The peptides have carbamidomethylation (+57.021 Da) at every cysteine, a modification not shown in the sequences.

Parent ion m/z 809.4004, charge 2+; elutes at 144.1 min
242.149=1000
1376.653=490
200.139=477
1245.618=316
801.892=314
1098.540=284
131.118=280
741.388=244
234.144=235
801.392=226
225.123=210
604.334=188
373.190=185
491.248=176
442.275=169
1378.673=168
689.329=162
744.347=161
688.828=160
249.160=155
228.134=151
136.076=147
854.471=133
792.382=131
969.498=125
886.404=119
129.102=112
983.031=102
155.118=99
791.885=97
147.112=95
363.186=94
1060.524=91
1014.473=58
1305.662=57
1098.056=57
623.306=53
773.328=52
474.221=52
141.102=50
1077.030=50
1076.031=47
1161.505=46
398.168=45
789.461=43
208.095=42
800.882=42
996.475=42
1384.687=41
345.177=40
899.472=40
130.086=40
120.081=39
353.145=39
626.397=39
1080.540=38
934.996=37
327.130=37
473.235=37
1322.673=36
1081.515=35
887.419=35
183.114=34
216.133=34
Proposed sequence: LQMFEDLHIQESK
Match probability: 99%
Modifications: none
Chemical formula: C71H112N18O23S
Calculated mass: 1616.7868 Da
Explained intensity: 57%
Source protein: Multimerin-1 (MMRN1, Q13201)
Stretches of unproven order: L1-Q2
Peak annotations:
242.149=1000 (b(2)+)
1376.653=490 (y(11)+)
200.139=477 (?)
1245.618=316 (y(10)+)
801.892=314 (?)
1098.540=284 (y(9)+)
131.118=280 (?)
741.388=244 (y(6)+)
234.144=235 (y(2)+)
801.392=226 (?)
225.123=210 (b(2)-NH3+)
604.334=188 (y(5)+)
373.190=185 (b(3)+)
491.248=176 (y(4)+)
442.275=169 (?)
1378.673=168 (?)
689.329=162 (y(11)++ isotope)
744.347=161 (y(12)-NH3++)
688.828=160 (y(11)++)
249.160=155 (?)
228.134=151 (?)
136.076=147 (?)
854.471=133 (y(7)+)
792.382=131 (?)
969.498=125 (y(8)+)
886.404=119 (?)
129.102=112 (y(1)-H2O+)
983.031=102 (?)
155.118=99 (?)
791.885=97 (?)
147.112=95 (y(1)+)
363.186=94 (y(3)+)
1060.524=91 (?)
1014.473=58 (b(8)+)
1305.662=57 (?)
1098.056=57 (?)
623.306=53 (y(10)++)
773.328=52 (?)
474.221=52 (y(4)-NH3+)
141.102=50 (?)
1077.030=50 (?)
1076.031=47 (?)
1161.505=46 (?)
398.168=45 (?)
789.461=43 (?)
208.095=42 (?)
800.882=42 (prec-NH3++)
996.475=42 (?)
1384.687=41 (?)
345.177=40 (y(3)-H2O+)
899.472=40 (?)
130.086=40 (y(1)-NH3+)
120.081=39 (immonium F)
353.145=39 (?)
626.397=39 (?)
1080.540=38 (?)
934.996=37 (?)
327.130=37 (?)
473.235=37 (y(4)-H2O+)
1322.673=36 (?)
1081.515=35 (y(9)-NH3+)
887.419=35 (?)
183.114=34 (?)
216.133=34 (y(2)-H2O+)

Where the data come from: This sample is of Homo sapiens origin. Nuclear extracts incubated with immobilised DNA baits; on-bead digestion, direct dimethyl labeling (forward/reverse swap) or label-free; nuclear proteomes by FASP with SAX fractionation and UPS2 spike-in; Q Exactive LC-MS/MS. Conditions of this sample: material: peripheral blood mononuclear cell nuclear extract; treatment: none (nuclear proteome); extract: nuclear extract, FASP digest; method: label-free, SAX fractionation; fraction: SAX pH 6. These are HCD spectra.